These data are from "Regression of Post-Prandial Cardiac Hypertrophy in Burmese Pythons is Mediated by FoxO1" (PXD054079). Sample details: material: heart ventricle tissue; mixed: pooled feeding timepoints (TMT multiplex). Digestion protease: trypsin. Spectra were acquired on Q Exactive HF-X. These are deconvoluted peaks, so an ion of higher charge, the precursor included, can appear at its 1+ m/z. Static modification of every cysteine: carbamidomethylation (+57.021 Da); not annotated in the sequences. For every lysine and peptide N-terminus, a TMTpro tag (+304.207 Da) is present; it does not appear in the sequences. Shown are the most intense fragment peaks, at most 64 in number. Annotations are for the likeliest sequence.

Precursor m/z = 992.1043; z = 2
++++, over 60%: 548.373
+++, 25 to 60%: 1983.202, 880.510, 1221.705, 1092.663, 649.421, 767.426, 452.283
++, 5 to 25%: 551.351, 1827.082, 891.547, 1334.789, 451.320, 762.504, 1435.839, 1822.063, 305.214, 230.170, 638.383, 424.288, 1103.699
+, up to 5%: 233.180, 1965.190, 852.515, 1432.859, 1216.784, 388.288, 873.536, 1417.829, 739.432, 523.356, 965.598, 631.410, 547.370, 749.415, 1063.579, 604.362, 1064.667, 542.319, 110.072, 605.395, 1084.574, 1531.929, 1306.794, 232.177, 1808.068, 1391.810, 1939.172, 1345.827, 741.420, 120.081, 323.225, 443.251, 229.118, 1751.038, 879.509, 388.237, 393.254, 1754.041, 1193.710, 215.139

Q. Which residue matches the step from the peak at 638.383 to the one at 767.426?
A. The observed gap, 129.043, agrees with the residue mass of glutamate (E), 129.043.

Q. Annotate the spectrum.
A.
  451.320 y1 +K
  548.373 y2 +P
  649.421 y3 +T
  762.504 y4 +I
  891.547 y5 +E
  1103.699 y7 +LV
  1216.784 y8 +L
  1345.827 y9 +E
  1432.859 y10 +S
  1531.929 y11 +V
  452.283 b1 +F
  551.351 b2 +V
  638.383 b3 +S
  767.426 b4 +E
  880.510 b5 +L
  1092.663 b7 +LV
  1221.705 b8 +E
  1334.789 b9 +I
  1435.839 b10 +T
  631.410 y3-H2O
  873.536 y5-H2O
  749.415 b4-H2O
  1417.829 b10-H2O
  424.288 a1
  523.356 a2
  739.432 a4
  852.515 a5
  1064.667 a7
  1193.710 a8
  1306.794 a9
  1983.202 precursor
  215.139 IT internal
  229.118 VE internal
  443.251 SELL internal
  120.081 F immonium
  305.214 intact tag

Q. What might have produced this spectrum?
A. FVSELLVEITPK
Estimated confidence: 99%

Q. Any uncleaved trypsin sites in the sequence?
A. Zero.

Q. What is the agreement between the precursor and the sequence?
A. Compared with the calculated m/z (992.1047), the error amounts to -0.4 ppm.